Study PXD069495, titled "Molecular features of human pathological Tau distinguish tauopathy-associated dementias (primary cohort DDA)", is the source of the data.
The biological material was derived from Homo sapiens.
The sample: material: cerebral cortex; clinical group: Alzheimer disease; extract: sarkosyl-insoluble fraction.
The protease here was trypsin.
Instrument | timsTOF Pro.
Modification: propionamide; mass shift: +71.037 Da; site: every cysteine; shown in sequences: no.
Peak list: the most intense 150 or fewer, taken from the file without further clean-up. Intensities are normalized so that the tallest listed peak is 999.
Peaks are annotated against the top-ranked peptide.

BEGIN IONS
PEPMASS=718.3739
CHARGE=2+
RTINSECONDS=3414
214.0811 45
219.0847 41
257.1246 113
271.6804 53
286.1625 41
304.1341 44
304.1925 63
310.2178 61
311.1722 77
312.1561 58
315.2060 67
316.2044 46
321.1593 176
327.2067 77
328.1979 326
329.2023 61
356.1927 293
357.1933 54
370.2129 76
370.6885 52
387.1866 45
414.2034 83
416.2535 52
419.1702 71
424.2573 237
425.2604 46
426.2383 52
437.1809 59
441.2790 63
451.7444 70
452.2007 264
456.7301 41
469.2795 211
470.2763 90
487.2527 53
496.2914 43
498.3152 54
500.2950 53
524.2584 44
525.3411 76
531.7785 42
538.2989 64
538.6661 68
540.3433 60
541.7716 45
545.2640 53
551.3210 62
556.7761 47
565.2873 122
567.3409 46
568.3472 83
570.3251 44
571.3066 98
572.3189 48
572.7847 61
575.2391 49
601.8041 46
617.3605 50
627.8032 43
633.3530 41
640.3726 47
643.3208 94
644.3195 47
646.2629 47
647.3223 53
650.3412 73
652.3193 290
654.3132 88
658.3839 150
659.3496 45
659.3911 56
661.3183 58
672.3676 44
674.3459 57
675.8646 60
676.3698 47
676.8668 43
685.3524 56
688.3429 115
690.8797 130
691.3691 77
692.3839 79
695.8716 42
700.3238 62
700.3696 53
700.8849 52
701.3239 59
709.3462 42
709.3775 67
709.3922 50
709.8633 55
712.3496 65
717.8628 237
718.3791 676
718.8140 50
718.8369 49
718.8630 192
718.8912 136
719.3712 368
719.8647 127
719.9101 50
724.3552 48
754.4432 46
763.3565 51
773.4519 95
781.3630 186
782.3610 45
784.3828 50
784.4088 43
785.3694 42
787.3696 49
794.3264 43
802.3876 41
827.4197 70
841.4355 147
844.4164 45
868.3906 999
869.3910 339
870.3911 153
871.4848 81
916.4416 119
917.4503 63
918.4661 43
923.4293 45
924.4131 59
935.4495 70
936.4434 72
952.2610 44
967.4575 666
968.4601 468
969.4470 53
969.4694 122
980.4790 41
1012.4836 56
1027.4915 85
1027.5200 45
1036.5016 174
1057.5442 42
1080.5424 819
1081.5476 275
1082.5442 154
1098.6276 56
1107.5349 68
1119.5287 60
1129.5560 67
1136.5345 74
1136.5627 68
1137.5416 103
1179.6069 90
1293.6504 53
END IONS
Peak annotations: 321.1593 y2 +CK, 452.2007 y3 +M, 565.2873 y4 +L, 652.3193 y5 +S, 781.3630 y6 +E, 868.3906 y7 +S, 967.4575 y8 +V, 1080.5424 y9 +L, 1179.6069 y10 +V, 1293.6504 y11 +N, 647.3223 y11^2, 257.1246 b3 +AAN, 356.1927 b4 +V, 469.2795 b5 +L, 568.3472 b6 +V, 784.4088 b8 +SE, 304.1341 y2-NH3, 763.3565 y6-H2O, 531.7785 y9-H2O^2, 674.3459 y12-NH3^2, 551.3210 b6-NH3, 328.1979 a4, 441.2790 a5, 709.8633 precursor-NH3^2, 329.2023 a4 13C, 357.1933 b4 13C, 782.3610 y6 13C, 869.3910 y7 13C, 870.3911 y7 13C2, 968.4601 y8 13C, 969.4694 y8 13C2, 1081.5476 y9 13C, 1082.5442 y9 13C2
Best candidate: AANVLVSESLMCK
Probability correct: 0.99
Not ruled out: -
Modifications: only the fixed ones | Backbone bonds with an ion: 10 of 12 | Protein: Tyrosine-protein kinase Lyn (LYN, P07948) | Protein's organism: Homo sapiens | Precursor neutral mass: 1434.733 Da